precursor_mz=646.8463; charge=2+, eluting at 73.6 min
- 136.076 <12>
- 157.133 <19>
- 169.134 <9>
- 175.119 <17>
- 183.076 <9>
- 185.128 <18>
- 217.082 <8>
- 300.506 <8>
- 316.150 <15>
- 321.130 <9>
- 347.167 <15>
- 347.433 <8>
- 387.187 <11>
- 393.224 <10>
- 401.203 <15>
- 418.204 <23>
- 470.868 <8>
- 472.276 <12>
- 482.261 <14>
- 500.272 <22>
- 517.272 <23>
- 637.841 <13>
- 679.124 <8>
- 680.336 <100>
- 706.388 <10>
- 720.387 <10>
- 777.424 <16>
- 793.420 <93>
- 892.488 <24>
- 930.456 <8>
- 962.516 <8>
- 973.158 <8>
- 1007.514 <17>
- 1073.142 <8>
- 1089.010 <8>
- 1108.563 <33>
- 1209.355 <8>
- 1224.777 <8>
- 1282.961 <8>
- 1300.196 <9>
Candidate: LATDVIYVAGDR
ID confidence: 0.99
Modifications: none
Elemental formula: C57H93N15O19
Calculated mass: 1291.6772 Da
Precursor error: +0.6 ppm
Intensity explained: 74%
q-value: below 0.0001
From protein: Glycerol-3-phosphate acyltransferase, chloroplastic (CHLRE_02g143000v5, A0A2K3E3Z9)
Position in protein: 201-212
Taxon: Chlamydomonas reinhardtii
Measured neutral mass: 1291.678 Da
Order taken from the database: L1-A2, G10-D11
Assigned peaks: 136.076: immonium Y, 157.133: a2, 175.119: y1, 185.128: b2, 217.082: TD internal, 316.150: TDV internal, 347.167: y3, 387.187: ATDV internal, 401.203: b4, 418.204: y4, 472.276: a5, 482.261: b5-18, 500.272: b5, 517.272: y5, 637.841: p-18(2+), 680.336: y6, 793.420: y7, 892.488: y8, 1007.514: y9, 1108.563: y10

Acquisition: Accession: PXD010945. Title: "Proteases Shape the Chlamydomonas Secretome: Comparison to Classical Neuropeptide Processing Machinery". Biological source: Chlamydomonas reinhardtii. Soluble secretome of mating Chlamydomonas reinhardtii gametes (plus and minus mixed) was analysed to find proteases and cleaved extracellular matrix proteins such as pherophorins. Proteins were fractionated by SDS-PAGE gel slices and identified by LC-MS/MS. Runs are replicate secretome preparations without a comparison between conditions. Recorded for this sample: material: soluble secretome of mating gametes; extract: SDS-PAGE gel slice, tryptic digest. Proteins were proteolysed with trypsin. These spectra were measured on Orbitrap Fusion.